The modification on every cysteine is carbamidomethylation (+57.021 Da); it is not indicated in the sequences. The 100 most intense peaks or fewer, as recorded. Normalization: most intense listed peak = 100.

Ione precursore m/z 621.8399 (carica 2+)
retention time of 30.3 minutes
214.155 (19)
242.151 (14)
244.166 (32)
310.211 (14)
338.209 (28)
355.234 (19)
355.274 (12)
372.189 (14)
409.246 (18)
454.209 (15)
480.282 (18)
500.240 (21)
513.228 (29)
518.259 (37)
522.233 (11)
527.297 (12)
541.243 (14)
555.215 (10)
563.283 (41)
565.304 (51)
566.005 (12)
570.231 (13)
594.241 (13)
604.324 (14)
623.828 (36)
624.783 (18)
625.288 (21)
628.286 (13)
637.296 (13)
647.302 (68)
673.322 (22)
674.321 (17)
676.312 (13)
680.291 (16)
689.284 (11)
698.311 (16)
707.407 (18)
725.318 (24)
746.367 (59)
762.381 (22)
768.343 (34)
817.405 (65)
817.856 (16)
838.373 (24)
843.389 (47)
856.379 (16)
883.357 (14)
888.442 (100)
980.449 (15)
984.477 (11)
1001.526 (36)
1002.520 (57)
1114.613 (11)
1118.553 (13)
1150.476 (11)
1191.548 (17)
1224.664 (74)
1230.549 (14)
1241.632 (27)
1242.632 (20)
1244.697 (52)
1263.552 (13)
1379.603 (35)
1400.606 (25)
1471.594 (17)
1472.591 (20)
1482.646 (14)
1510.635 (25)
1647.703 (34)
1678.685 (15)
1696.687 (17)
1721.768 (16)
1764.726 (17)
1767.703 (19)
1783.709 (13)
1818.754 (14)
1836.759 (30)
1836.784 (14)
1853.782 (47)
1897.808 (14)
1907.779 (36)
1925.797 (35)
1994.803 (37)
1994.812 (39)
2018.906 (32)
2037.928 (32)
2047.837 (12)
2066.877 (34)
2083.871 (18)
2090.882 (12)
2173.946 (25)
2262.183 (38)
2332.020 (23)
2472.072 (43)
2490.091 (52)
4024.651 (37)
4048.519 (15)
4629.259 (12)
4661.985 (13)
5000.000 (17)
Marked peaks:
y4+	518.259
y5+ +E	647.302
y6+ +V	746.367
y7+ +A	817.405
y8+ +A	888.442
y9+ +I	1001.526
y10+ +L	1114.613
b2+ +QL	242.151
b3+ +I	355.234
y3-NH3+	372.189
b3-NH3+	338.209
b4-NH3+	409.246
b5-NH3+	480.282
b7-H2O+	707.407
a2+	214.155
Candidate sequences: {"QLIAAVEEQNK": "firm, 99%"}
Theoretical neutral mass: 1241.6616 Da | Mass error: +3.0 ppm | Matched intensity: 21% | Backbone bonds with an ion: 7 of 10 | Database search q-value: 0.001 | Precursor neutral mass: 1241.665 Da

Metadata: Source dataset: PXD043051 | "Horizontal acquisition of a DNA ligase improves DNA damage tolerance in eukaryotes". The sample material stems from Adineta vaga. Recorded for this sample: material: whole animal soluble protein extract. enzyme=trypsin. Mass spectrometer: timsTOF Pro.